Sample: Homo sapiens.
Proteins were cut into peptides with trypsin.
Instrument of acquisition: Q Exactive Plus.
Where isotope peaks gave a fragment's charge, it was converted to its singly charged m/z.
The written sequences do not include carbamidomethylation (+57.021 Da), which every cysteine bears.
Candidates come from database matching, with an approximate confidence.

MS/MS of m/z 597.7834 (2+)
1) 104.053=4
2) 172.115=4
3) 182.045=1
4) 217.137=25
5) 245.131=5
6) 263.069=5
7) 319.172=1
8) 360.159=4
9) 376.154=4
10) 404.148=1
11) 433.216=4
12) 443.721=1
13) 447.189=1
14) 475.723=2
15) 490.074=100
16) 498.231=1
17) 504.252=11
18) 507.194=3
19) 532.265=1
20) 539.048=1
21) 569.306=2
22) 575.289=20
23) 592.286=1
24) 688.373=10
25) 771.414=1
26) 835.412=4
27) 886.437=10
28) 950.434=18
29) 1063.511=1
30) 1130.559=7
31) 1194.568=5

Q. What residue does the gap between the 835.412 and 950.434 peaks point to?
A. Gap: 115.022 | Match: aspartate (D) | Residue mass: 115.027

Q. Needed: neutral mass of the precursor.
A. It is 1193.552 Da, since (m/z − 1.00728) × 2 gives that value.

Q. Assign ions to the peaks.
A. 319.17 (y3) | 433.22 (y4) | 504.25 (y5) | 575.29 (y6) | 688.37 (y7) | 835.41 (y8) | 950.43 (y9) | 475.72 (y9(2+)) | 1063.51 (y10) | 532.27 (y10(2+)) | 245.13 (b2) | 360.16 (b3) | 507.19 (b4) | 771.41 (y8-CH4SO) | 886.44 (y9-CH4SO) | 443.72 (y9-CH4SO(2+)) | 217.14 (a2) | 1194.57 (precursor) | 263.07 (internal DM[Oxidation]) | 376.15 (internal IDM[Oxidation]) | 447.19 (internal DM[Oxidation]LA) | 104.05 (imm M)

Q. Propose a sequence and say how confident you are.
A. MIDM[Oxidation]LAANSGR, secure, 99%

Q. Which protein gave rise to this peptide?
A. Probable ATP-dependent RNA helicase DDX46 (DDX46, Q7L014), residues 506 to 516.

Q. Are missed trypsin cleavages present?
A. Missed cleavages: none.